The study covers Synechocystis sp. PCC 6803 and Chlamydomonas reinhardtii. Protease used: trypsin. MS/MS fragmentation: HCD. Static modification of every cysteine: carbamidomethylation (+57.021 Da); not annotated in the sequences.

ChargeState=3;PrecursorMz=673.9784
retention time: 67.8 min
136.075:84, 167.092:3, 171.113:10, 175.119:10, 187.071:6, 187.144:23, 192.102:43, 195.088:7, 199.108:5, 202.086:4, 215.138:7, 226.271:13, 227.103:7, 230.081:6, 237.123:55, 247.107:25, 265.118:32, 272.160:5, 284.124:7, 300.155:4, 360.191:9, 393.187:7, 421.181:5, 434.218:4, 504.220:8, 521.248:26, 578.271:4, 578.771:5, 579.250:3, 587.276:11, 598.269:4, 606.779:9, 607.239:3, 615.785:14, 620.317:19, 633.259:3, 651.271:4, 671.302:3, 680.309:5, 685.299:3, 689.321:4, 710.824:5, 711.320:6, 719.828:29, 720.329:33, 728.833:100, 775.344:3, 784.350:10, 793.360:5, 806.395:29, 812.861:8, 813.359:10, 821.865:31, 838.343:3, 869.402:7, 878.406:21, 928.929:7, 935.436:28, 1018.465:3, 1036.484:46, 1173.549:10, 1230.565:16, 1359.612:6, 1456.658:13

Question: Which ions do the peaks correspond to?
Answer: 175.12 [y1], 434.22 [y3], 521.25 [y4], 620.32 [y5], 806.40 [y6], 935.44 [y7], 1036.48 [y8], 1173.55 [y9], 587.28 [y9^2+], 1230.57 [y10], 615.79 [y10^2+], 1359.61 [y11], 680.31 [y11^2+], 1456.66 [y12], 728.83 [y12^2+], 793.36 [y13^2+], 821.87 [y14^2+], 878.41 [y15^2+], 928.93 [y16^2+], 265.12 [b2], 504.22 [y4-NH3], 1018.47 [y8-H2O], 578.27 [y9-H2O^2+], 606.78 [y10-H2O^2+], 671.30 [y11-H2O^2+], 719.83 [y12-H2O^2+], 784.35 [y13-H2O^2+], 812.86 [y14-H2O^2+], 813.36 [y14-NH3^2+], 869.40 [y15-H2O^2+], 247.11 [b2-H2O], 360.19 [b3-H2O], 237.12 [a2], 167.09 [internal GH-CO], 171.11 [internal IG], 187.07 [internal GE], 187.14 [internal TI-CO], 195.09 [internal GH], 199.11 [internal EP-CO], 215.14 [internal TI], 227.10 [internal EP], 272.16 [internal TIG], 284.12 [internal GEP], 300.16 [internal IGE], 421.18 [internal PEGH], 651.27 [internal PEGHTE], 136.08 [immonium Y], 578.77 [y9-H2O^2+ iso1], 720.33 [y12-H2O^2+ iso1]

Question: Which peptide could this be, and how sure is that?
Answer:
- YTIGEPEGHTEWVSCVR | 99%

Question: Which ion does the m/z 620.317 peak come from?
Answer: m/z 620.317 is identified as y5, representing the last 5 residues (VSCVR), charge 1+.

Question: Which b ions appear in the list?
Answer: b2.